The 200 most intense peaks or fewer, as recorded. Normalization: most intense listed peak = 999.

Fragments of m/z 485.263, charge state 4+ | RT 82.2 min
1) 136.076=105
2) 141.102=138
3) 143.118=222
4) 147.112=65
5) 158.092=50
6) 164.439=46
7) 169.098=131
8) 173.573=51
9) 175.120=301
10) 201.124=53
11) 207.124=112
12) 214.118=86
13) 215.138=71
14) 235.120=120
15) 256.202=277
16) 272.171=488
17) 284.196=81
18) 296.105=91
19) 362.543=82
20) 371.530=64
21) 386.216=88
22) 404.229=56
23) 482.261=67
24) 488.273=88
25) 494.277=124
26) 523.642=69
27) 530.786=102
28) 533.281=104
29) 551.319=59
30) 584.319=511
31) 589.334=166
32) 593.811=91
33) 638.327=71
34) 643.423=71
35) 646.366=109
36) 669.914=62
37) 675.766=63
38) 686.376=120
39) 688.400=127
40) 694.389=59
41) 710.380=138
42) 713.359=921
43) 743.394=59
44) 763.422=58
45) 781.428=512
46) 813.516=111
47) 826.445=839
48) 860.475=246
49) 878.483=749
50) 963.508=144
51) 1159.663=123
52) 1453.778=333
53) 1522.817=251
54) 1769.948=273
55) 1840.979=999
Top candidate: PAQRPLAGSPHLEYFVR
Posterior probability: 0.90
Chemical formula: C89H136N26O23 | Calculated mass: 1937.0272 Da | Backbone bonds with an ion: 10 of 16 | Neutral mass: 1937.023 Da | Residues whose order the peaks leave open: Q3-R4, P5-L6, A7-S9, Y14-V16
Fragment ions:
136.076,immonium Y
141.102,a2
158.092,y1-NH3
169.098,b2
175.120,y1
207.124,internal PH-CO
235.120,internal PH
371.530,b11 3+
404.229,y3-NH3
482.261,y7 2+
488.273,b10 2+
530.786,y8 2+
533.281,b5-NH3
584.319,y4
593.811,y10-H2O 2+
638.327,y11 2+
646.366,b6-NH3
713.359,y5
743.394,y13 2+
826.445,y6
860.475,b9-H2O
878.483,b9
963.508,y7
1769.948,y15
1840.979,y16

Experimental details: Sampled organism(s): Rattus norvegicus. Proteins were cut into peptides with trypsin. Measurements were performed with Q Exactive as the instrument.